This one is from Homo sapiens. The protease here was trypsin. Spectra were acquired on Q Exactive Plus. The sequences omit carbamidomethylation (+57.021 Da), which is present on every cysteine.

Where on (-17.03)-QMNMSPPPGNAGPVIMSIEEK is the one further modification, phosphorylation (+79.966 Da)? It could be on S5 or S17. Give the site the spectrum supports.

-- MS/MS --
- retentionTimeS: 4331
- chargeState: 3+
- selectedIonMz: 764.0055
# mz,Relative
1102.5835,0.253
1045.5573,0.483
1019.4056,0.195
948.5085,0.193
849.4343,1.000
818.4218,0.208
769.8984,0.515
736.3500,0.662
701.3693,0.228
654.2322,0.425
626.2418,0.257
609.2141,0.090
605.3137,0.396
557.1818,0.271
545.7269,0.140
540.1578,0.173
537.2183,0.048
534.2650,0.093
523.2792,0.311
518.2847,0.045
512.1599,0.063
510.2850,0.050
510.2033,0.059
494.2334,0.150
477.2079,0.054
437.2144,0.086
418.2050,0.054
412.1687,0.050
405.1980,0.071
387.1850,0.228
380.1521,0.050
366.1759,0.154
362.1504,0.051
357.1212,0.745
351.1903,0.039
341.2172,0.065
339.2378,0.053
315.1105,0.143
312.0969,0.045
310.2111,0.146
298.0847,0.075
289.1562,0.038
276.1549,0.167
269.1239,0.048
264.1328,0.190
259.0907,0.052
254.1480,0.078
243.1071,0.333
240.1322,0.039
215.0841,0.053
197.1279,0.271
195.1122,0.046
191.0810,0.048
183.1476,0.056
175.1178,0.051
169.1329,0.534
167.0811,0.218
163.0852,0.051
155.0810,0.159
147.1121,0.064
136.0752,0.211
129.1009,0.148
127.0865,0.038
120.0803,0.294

There is a fit between y(6)+ at 736.3500, y(15)++ at 769.8984 and y(7)+ at 849.4343 and S5, and none between y(6)+ at 736.3500, y(15)++ at 769.8984 and y(7)+ at 849.4343 and S17. The modified site is S5, giving (-17.03)-QMNMS(+79.97)PPPGNAGPVIMSIEEK.

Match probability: 99%
Fragment matches: 127.0865 is int PG-CO, 129.1009 is y(1)-H2O+, 147.1121 is y(1)+, 155.0810 is int PG, 169.1329 is int PV-CO, 195.1122 is int PP, 197.1279 is int PV, 215.0841 is a(2)+, 243.1071 is int GNA, 254.1480 is int GPV, 259.0907 is int EE, 269.1239 is int PGN, 276.1549 is y(2)+, 310.2111 is int PVI, 357.1212 is b(3)+, 366.1759 is int PPGN, 387.1850 is y(3)-H2O+, 405.1980 is y(3)+, 437.2144 is int PPGNA, 494.2334 is int PPGNAG, 518.2847 is y(4)+, 523.2792 is y(9)++, 534.2650 is int PPPGNA, 557.1818 is b(5)-H3PO4+, 605.3137 is y(5)+, 654.2322 is b(6)-H3PO4+, 736.3500 is y(6)+, 769.8984 is y(15)++, 818.4218 is y(16)++, 849.4343 is y(7)+, 948.5085 is y(8)+, 1019.4056 is b(10)-H3PO4+, 1045.5573 is y(9)+, 1102.5835 is y(10)+